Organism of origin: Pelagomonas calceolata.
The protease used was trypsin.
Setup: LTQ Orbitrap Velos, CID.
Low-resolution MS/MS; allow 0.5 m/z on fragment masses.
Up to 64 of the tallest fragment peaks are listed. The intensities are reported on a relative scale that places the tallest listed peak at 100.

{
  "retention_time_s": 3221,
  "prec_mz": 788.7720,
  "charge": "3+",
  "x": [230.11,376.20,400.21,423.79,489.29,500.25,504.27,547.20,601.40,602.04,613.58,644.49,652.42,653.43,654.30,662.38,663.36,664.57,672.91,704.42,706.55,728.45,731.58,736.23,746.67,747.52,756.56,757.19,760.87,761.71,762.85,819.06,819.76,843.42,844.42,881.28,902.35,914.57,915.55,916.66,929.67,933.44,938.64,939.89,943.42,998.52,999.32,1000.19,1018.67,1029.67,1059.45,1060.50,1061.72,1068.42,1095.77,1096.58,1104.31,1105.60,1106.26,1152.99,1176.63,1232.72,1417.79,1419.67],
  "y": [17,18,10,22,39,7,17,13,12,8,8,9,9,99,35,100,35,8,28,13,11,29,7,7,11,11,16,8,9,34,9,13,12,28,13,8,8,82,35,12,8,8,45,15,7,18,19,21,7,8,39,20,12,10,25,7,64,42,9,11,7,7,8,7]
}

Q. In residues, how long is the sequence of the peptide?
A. A total of 15 residues.

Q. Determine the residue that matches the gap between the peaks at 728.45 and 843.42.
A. The interval measures 114.97 and matches aspartate (D), residue mass 115.03.

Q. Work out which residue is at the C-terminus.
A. K, that is, lysine.

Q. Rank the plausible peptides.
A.
- (tmt)-GVNLDDTDWTGK(tmt)DLK(tmt) - confident

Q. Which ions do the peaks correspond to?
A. 376.20 -> y1 | 489.29 -> y2 | 500.25 -> b3 | 644.49 -> y7-H2O^2+ | 653.43 -> y7^2+ | 728.45 -> b5 | 761.71 -> y9^2+ | 819.06 -> y10^2+ | 843.42 -> b6 | 844.42 -> b6 iso1 | 881.28 -> b12^2+ | 933.44 -> y12^2+ | 938.64 -> b13^2+ | 1018.67 -> y5 | 1059.45 -> b8 | 1060.50 -> b8 iso1

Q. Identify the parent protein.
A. Pentapeptide repeat-containing protein (PECAL_4P09700, A0A8J2SU33), residues 79 to 93; it is shared, with other genes numbering 1.

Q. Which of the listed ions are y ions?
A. y1, y2, y5, y7, y9, y10 and y12.

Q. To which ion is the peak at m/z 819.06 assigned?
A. The ion y10^2+ gives the peak at m/z 819.06; it corresponds to the last 10 residues (DTDWTGKDLK), charge 2+.